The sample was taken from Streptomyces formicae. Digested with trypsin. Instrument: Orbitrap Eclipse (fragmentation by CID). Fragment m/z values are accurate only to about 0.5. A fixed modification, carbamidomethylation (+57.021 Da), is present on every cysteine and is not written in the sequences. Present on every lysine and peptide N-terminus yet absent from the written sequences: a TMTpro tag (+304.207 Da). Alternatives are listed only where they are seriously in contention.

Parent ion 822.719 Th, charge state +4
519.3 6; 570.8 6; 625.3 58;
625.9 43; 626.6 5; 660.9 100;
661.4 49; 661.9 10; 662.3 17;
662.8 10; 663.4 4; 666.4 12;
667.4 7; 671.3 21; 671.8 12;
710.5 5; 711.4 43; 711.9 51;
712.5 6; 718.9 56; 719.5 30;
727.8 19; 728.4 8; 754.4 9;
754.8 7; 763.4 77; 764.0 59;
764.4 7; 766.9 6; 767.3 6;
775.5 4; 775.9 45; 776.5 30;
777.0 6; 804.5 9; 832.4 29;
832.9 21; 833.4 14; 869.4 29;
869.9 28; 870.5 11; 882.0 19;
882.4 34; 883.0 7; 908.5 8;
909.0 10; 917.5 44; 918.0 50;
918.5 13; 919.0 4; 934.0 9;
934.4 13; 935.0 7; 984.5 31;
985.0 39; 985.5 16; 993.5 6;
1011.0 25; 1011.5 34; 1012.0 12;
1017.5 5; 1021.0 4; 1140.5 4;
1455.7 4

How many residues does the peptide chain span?
24 residues.

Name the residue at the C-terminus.
R, arginine.

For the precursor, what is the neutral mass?
3286.847 Da, from (m/z − 1.00728) × 4.

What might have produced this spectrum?
TLFPTEFNSIAVIETAPFVEAVKR
Certainty: confident

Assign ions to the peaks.
625.3,y8 2+
660.9,y9 2+
775.9,y11 2+
832.4,y12 2+
882.4,y13 2+
917.5,y14 2+
1017.5,y16 2+
519.3,b2
666.4,b3
763.4,b4
993.5,b6
1140.5,b7
869.9,b13 2+
934.4,b14 2+
985.0,b15 2+
1011.0,b16-H2O 2+
667.4,b3 iso1

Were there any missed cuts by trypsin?
The number of missed sites is 1: after K23.

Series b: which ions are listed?
b2, b3, b4, b6, b7, b13, b14 and b15.

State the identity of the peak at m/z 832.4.
The peak at m/z 832.4 belongs to y12 2+, i.e. the last 12 residues (IETAPFVEAVKR), charge 2+.